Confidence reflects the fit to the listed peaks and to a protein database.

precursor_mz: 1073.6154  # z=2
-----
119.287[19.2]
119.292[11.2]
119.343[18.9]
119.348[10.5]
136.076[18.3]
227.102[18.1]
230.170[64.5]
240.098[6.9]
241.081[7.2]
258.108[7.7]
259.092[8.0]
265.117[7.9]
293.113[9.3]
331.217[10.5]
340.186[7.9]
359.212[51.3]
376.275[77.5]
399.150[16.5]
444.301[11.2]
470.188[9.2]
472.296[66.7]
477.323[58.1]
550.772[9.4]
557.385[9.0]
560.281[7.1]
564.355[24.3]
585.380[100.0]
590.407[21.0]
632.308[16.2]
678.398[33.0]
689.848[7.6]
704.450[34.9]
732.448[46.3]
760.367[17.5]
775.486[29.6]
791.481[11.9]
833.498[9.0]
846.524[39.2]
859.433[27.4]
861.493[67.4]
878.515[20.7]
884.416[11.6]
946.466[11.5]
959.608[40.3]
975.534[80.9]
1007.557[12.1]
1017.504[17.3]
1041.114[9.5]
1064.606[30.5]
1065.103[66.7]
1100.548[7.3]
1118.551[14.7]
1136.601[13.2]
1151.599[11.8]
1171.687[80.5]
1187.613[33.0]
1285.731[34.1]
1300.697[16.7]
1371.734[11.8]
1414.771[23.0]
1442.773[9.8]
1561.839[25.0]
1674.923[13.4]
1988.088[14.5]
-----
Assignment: (tmt)-ELLFENPDIAANLTK(tmt) (confidence 0.99)
Mods: a TMT 6/10/11-plex tag on the N-terminus and a TMT 6/10/11-plex tag on K15 | Formula: C92[13C]8H162N20[15N]2O29 | Precursor mass error: +3.5 ppm | Cleavages seen: 13 of 14 | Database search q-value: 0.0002
Annotated peaks:
-----
119.287[19.2] [unassigned]
119.292[11.2] [unassigned]
119.343[18.9] [unassigned]
119.348[10.5] [unassigned]
136.076[18.3] [unassigned]
227.102[18.1] [unassigned]
230.170[64.5] [intact tag]
240.098[6.9] [unassigned]
241.081[7.2] [unassigned]
258.108[7.7] [unassigned]
259.092[8.0] [unassigned]
265.117[7.9] [unassigned]
293.113[9.3] [unassigned]
331.217[10.5] [a1]
340.186[7.9] [unassigned]
359.212[51.3] [b1]
376.275[77.5] [y1]
399.150[16.5] [unassigned]
444.301[11.2] [a2]
470.188[9.2] [unassigned]
472.296[66.7] [b2]
477.323[58.1] [y2]
550.772[9.4] [unassigned]
557.385[9.0] [a3]
560.281[7.1] [unassigned]
564.355[24.3] [unassigned]
585.380[100.0] [b3]
590.407[21.0] [y3]
632.308[16.2] [unassigned]
678.398[33.0] [unassigned]
689.848[7.6] [unassigned]
704.450[34.9] [y4]
732.448[46.3] [b4]
760.367[17.5] [unassigned]
775.486[29.6] [y5]
791.481[11.9] [unassigned]
833.498[9.0] [a5]
846.524[39.2] [y6]
859.433[27.4] [unassigned]
861.493[67.4] [b5]
878.515[20.7] [unassigned]
884.416[11.6] [unassigned]
946.466[11.5] [unassigned]
959.608[40.3] [y7]
975.534[80.9] [b6]
1007.557[12.1] [unassigned]
1017.504[17.3] [unassigned]
1041.114[9.5] [unassigned]
1064.606[30.5] [p-H2O 2+]
1065.103[66.7] [p-NH3 2+]
1100.548[7.3] [unassigned]
1118.551[14.7] [unassigned]
1136.601[13.2] [unassigned]
1151.599[11.8] [unassigned]
1171.687[80.5] [y9]
1187.613[33.0] [b8]
1285.731[34.1] [y10]
1300.697[16.7] [b9]
1371.734[11.8] [b10]
1414.771[23.0] [y11]
1442.773[9.8] [b11]
1561.839[25.0] [y12]
1674.923[13.4] [y13]
1988.088[14.5] [unassigned]
-----

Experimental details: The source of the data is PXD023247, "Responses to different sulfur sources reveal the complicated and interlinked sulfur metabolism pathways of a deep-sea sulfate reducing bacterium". Sample origin: Oceanidesulfovibrio marinus. The sample: run type: fraction series; strain: CS1; material: cells. Protein digestion was performed with trypsin. Run on Q Exactive Plus, fragmented with HCD.